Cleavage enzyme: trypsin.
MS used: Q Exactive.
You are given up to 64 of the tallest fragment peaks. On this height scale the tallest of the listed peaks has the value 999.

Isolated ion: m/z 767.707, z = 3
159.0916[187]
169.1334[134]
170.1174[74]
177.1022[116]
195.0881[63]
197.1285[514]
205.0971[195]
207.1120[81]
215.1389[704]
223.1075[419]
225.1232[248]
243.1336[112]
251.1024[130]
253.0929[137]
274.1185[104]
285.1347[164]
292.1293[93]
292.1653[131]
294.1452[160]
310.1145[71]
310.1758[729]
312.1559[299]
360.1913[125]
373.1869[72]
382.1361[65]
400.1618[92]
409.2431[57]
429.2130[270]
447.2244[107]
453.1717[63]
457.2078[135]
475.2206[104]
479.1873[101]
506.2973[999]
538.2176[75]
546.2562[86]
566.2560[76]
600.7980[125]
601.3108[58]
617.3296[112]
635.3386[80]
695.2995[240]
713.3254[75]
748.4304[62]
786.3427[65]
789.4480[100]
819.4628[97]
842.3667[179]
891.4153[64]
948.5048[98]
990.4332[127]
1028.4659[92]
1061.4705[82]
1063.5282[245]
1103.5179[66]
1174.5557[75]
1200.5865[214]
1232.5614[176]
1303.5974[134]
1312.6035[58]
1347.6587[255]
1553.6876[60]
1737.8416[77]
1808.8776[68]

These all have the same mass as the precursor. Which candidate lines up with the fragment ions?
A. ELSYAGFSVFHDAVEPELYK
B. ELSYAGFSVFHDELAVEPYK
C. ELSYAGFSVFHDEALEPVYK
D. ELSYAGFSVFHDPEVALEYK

C fits best. Matches (b and y ions) = 9 for A, 11 for B, 15 for C and 9 for D.

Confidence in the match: 0.99
Peak assignments:
- int PV-CO, 169.1334
- int GF-CO, 177.1022
- int PV, 197.1285
- int GF, 205.0971
- a2+, 215.1389
- int SY-CO, 223.1075
- b2-H2O+, 225.1232
- b2+, 243.1336
- int SY, 251.1024
- int HD, 253.0929
- int FH, 285.1347
- int YAG, 292.1293
- y2-H2O+, 292.1653
- y2+, 310.1758
- b3-H2O+, 312.1559
- int PVY, 360.1913
- int HDE, 382.1361
- int FHD, 400.1618
- y3+, 409.2431
- int HDEA, 453.1717
- b4-H2O+, 475.2206
- y4+, 506.2973
- b5-H2O+, 546.2562
- y10++, 600.7980
- y5-H2O+, 617.3296
- y5+, 635.3386
- y6+, 748.4304
- y7+, 819.4628
- y8+, 948.5048
- y9+, 1063.5282
- y10+, 1200.5865
- y11+, 1347.6587
- b14+, 1553.6876
- y15+, 1737.8416
- y16+, 1808.8776